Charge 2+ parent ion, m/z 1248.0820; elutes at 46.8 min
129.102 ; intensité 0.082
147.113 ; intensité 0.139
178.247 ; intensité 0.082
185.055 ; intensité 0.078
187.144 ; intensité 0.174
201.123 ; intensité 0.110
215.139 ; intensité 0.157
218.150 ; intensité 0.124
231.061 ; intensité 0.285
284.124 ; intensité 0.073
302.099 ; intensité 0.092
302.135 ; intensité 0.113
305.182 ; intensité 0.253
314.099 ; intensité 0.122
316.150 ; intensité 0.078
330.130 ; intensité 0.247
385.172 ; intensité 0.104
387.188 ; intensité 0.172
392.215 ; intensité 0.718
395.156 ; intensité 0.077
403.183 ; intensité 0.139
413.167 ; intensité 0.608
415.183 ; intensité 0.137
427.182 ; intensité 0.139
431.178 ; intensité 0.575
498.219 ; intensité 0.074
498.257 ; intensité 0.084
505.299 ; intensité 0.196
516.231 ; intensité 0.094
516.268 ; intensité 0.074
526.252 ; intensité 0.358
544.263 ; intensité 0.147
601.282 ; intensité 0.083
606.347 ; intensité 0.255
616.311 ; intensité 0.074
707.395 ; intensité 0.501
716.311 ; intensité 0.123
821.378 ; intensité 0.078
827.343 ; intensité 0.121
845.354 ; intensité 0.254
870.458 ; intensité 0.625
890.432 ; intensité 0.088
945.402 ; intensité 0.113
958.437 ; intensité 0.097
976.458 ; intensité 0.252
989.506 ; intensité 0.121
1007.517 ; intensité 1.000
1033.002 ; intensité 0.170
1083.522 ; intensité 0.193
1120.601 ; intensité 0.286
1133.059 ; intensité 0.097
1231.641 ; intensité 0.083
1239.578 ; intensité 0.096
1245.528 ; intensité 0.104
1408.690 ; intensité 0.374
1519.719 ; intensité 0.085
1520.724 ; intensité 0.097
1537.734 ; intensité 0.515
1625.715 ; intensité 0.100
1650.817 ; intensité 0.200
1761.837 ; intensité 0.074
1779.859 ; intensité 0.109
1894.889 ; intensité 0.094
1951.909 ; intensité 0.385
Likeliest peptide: N[Deamidated]DVTLGDEIEC[Carbamidomethyl]QIHYTTISSAK, probability 99%
Mods: deamidation on N1 and carbamidomethylation on C11
Formula: C105H167N27O41S
Error: -1.6 ppm
Order taken from the database: N1-D2, C11-Q12
Labelled peaks:
mz,ion
129.102,y1-H2O
147.113,y1
187.144,int(TL-CO)
201.123,y2-NH3
215.139,int(TL)
218.150,y2
231.061,b2
302.099,int(GDE)
302.135,a3
305.182,y3
316.150,int(DVT)
330.130,b3
387.188,int(TLGD)
392.215,y4
403.183,a4
413.167,b4-H2O
415.183,int(LGDE)
431.178,b4
505.299,y5
516.268,a5
526.252,b5-H2O
544.263,b5
601.282,b6
606.347,y6
707.395,y7
716.311,b7
827.343,b8-H2O
845.354,b8
870.458,y8
890.432,y15^2
958.437,b9
976.458,y17^2
989.506,y9-H2O
1007.517,y9
1033.002,y18^2
1083.522,y19^2
1120.601,y10
1133.059,y20^2
1231.641,y11-NH3
1239.578,prec-NH3^2
1408.690,y12
1519.719,y13-H2O
1520.724,y13-H2O iso1
1537.734,y13
1625.715,b14
1650.817,y14
1761.837,y15-H2O
1779.859,y15
1894.889,y16
1951.909,y17

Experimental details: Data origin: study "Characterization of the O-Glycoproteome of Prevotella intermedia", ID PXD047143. Source species: Prevotella intermedia ATCC 25611 = DSM 20706. Protein cleavage by trypsin. Run on Orbitrap Fusion Lumos.